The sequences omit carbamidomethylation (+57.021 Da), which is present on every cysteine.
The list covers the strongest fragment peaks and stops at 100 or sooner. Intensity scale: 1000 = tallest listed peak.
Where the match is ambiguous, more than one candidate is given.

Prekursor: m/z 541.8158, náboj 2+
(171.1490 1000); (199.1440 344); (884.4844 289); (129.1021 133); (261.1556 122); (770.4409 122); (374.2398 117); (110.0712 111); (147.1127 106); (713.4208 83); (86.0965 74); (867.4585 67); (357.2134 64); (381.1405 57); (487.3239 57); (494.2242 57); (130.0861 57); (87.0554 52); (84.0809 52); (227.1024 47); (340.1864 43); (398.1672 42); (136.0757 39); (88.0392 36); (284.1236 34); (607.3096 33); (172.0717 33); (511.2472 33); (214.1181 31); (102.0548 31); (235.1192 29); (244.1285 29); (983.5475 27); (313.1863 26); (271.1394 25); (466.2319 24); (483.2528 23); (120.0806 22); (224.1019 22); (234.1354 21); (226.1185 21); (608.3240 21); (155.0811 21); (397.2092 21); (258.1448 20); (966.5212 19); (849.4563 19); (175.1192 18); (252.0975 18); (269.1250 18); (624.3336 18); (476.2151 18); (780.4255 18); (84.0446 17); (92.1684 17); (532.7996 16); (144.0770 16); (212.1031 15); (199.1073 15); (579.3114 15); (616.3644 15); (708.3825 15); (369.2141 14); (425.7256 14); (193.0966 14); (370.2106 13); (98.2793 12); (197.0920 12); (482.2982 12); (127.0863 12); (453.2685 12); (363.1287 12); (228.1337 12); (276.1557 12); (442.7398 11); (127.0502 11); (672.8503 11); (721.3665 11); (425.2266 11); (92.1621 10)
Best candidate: VVNGPEILNK (prob. 99%)
Monoisotopic mass: 1081.6132 Da; Error: +3.6 ppm; Intensity explained: 78%; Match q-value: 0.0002; Protein: Vesicle-fusing ATPase (Nsf, P46460); Position in protein: 284-293; Protein's organism: Mus musculus; Measured neutral mass: 1081.617 Da
What each peak is: 147.1127 y1, 261.1556 y2, 374.2398 y3, 487.3239 y4, 616.3644 y5, 713.4208 y6, 357.2134 y6 2+, 770.4409 y7, 884.4844 y8, 983.5475 y9, 199.1440 b2, 313.1863 b3, 370.2106 b4, 129.1021 y1-H2O, 130.0861 y1-NH3, 244.1285 y2-NH3, 867.4585 y8-NH3, 966.5212 y9-NH3, 171.1490 a2, 127.0863 int. GP-CO, 144.0770 int. NG-CO, 155.0811 int. GP, 172.0717 int. NG, 199.1073 int. PE-CO, 214.1181 int. VN, 227.1024 int. PE, 228.1337 int. LN, 269.1250 int. NGP, 271.1394 int. VNG, 284.1236 int. GPE, 340.1864 int. PEI, 397.2092 int. GPEI, 398.1672 int. NGPE, 453.2685 int. PEIL, 84.0446 E-H2O immonium, 84.0809 K-NH3 immonium, 86.0965 L/I immonium, 87.0554 N immonium, 102.0548 E immonium

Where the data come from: This sample is of Mus musculus origin. The study tests a simple gas-curtain device (NanoBlow) that keeps contaminant ions out of the mass spectrometer inlet during nanoLC-MS. A mouse brain tryptic digest was injected repeatedly at two peptide loads to follow contaminant build-up and peptide identifications over many injections. Conditions of this sample: material: brain tryptic digest; dose: 500 ng peptide injected. The proteins were cleaved with trypsin. The measurements used Q Exactive as the mass spectrometer and HCD for fragmentation.